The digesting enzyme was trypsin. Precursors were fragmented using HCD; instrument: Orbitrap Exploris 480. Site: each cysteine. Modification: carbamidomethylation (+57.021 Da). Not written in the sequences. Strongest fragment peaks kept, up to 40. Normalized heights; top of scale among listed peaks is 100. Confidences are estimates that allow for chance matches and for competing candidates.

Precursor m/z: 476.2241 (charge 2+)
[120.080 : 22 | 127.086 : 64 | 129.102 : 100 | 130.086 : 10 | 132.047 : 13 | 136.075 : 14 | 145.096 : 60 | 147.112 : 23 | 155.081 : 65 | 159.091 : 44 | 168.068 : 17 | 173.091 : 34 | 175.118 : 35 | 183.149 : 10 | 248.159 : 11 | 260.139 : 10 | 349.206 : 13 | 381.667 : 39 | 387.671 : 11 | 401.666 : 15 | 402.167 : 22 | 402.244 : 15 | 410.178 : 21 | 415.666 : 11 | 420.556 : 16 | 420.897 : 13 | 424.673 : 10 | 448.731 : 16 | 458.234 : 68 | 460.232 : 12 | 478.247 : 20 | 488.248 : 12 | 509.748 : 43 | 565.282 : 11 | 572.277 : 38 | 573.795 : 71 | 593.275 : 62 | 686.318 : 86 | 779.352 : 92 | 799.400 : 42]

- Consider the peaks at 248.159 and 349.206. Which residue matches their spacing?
  The distance between the peaks is 101.047, which fits the residue mass of threonine (T), 101.048.

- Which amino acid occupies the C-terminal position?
  The residue is lysine (K).

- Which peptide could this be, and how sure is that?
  {"ATWDETTK": "99%"}

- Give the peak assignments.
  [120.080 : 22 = ? | 127.086 : 64 = ? | 129.102 : 100 = y1-H2O | 130.086 : 10 = y1-NH3 | 132.047 : 13 = ? | 136.075 : 14 = ? | 145.096 : 60 = a2 | 147.112 : 23 = y1 | 155.081 : 65 = b2-H2O | 159.091 : 44 = immonium W | 168.068 : 17 = ? | 173.091 : 34 = b2 | 175.118 : 35 = ? | 183.149 : 10 = ? | 248.159 : 11 = y2 | 260.139 : 10 = ? | 349.206 : 13 = y3 | 381.667 : 39 = y6-NH3++ | 387.671 : 11 = ? | 401.666 : 15 = ? | 402.167 : 22 = ? | 402.244 : 15 = ? | 410.178 : 21 = ? | 415.666 : 11 = ? | 420.556 : 16 = ? | 420.897 : 13 = ? | 424.673 : 10 = ? | 448.731 : 16 = ? | 458.234 : 68 = ? | 460.232 : 12 = ? | 478.247 : 20 = y4 | 488.248 : 12 = ? | 509.748 : 43 = ? | 565.282 : 11 = ? | 572.277 : 38 = ? | 573.795 : 71 = ? | 593.275 : 62 = y5 | 686.318 : 86 = ? | 779.352 : 92 = y6 | 799.400 : 42 = ?]

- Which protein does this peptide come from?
  Probable glutaryl-CoA dehydrogenase, mitochondrial (F54D5.7, Q20772), residues 167 to 174.